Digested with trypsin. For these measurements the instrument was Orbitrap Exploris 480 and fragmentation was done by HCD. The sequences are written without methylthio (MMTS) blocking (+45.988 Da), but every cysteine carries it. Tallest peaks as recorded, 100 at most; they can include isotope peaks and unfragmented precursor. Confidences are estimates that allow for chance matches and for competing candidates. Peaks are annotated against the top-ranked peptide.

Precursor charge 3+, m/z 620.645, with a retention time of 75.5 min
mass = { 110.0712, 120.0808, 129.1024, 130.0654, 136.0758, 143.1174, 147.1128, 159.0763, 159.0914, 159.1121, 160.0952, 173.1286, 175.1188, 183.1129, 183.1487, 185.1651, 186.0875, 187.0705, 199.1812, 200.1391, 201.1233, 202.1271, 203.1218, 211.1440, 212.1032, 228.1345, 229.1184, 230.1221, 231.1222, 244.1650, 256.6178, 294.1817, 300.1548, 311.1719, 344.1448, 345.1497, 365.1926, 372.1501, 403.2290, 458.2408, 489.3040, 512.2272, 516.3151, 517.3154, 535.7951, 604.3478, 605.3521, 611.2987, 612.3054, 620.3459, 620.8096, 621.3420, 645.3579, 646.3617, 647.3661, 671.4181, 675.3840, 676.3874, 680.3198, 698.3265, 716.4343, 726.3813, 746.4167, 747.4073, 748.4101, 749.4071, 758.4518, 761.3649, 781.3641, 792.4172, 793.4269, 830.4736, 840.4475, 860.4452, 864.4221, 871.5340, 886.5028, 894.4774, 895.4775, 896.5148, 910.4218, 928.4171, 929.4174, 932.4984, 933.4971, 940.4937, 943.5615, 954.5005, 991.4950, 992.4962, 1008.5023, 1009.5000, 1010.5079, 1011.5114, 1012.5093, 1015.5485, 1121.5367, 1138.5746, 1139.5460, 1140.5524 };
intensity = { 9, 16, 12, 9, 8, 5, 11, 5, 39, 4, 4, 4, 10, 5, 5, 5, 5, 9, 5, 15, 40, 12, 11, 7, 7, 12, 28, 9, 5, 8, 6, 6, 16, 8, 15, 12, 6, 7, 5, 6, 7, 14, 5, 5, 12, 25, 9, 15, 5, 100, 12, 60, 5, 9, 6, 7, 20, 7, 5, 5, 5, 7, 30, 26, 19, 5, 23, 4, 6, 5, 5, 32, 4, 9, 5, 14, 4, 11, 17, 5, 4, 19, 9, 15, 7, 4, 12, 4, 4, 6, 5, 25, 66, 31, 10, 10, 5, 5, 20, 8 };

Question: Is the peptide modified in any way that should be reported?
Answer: Yes, the following: oxidation on M4.

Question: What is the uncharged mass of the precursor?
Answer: Neutral mass: 1858.913 Da; formula: (m/z − 1.00728) × 3.

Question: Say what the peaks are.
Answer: 110.0712 = immonium H, 120.0808 = immonium F, 129.1024 = y1-H2O, 147.1128 = y1, 159.0914 = immonium W, 160.0952 = immonium W M+1, 256.6178 = b4 2+, 294.1817 = y2, 311.1719 = internal-PNV, 365.1926 = b3, 458.2408 = y8-NH3 2+, 512.2272 = b4, 604.3478 = y5, 605.3521 = y5 M+1, 611.2987 = b5, 612.3054 = b5 M+1, 675.3840 = y6, 676.3874 = y6 M+1, 680.3198 = b6-H2O, 698.3265 = b6, 746.4167 = y7, 781.3641 = b7-H2O, 864.4221 = b8-CH4SO, 910.4218 = b8-H2O, 928.4171 = b8, 929.4174 = b8 M+1, 932.4984 = y8, 933.4971 = y8 M+1, 1121.5367 = b10-CH4SO

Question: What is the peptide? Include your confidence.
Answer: HNIM[Oxidation]VSTEWAAPNVFK
Probability correct: 0.99

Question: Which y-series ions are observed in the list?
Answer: y1, y2, y5, y6, y7 and y8.